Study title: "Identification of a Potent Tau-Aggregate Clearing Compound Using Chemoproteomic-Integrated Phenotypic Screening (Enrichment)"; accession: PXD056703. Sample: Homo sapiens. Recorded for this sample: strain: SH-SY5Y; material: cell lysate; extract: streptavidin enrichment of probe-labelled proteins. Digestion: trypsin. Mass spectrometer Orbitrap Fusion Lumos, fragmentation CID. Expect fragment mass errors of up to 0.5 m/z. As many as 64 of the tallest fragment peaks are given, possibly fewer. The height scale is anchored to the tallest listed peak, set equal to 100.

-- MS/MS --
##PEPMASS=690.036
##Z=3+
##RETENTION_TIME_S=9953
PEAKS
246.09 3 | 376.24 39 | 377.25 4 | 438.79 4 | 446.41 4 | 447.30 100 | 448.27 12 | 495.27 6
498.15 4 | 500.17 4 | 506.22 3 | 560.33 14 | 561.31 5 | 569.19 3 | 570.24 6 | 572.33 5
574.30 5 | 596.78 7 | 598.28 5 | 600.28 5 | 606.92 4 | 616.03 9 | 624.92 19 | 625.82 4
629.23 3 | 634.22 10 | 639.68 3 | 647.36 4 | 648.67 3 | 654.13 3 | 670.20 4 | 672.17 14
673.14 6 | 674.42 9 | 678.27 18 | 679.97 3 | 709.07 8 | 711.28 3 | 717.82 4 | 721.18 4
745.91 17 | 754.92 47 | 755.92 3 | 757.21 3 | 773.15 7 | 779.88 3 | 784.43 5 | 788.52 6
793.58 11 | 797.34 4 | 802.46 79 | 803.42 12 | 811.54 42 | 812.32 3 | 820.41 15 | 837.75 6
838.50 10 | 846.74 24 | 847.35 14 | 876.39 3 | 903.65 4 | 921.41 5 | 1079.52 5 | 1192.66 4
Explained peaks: 246.09 is b2 | 376.24 is y1 | 377.25 is y1 iso1 | 438.79 is y6(2+) | 447.30 is y2 | 448.27 is y2 iso1 | 495.27 is y7(2+) | 506.22 is b4 | 560.33 is y3 | 561.31 is y3 iso1 | 574.30 is y9(2+) | 596.78 is b11(2+) | 616.03 is y10-H2O(2+) | 624.92 is y10(2+) | 634.22 is b5 | 647.36 is y4 | 674.42 is y11(2+) | 709.07 is y12-H2O(2+) | 711.28 is b13(2+) | 717.82 is y12(2+) | 745.91 is b14-H2O(2+) | 754.92 is b14(2+) | 802.46 is b15-H2O(2+) | 811.54 is b15(2+) | 820.41 is b7 | 847.35 is b16(2+) | 876.39 is y6 | 921.41 is b8 | 1079.52 is b10 | 1192.66 is b11
Peptide call: MNLFQSVTSALDNSLAK(+229.16)
Confidence: 0.99
Mods: a TMT 6/10/11-plex tag on K17
Monoisotopic mass: 2067.0873 Da
Protein match: 2-oxoisovalerate dehydrogenase subunit beta, mitochondrial (BCKDHB, P21953)
Taxon: Homo sapiens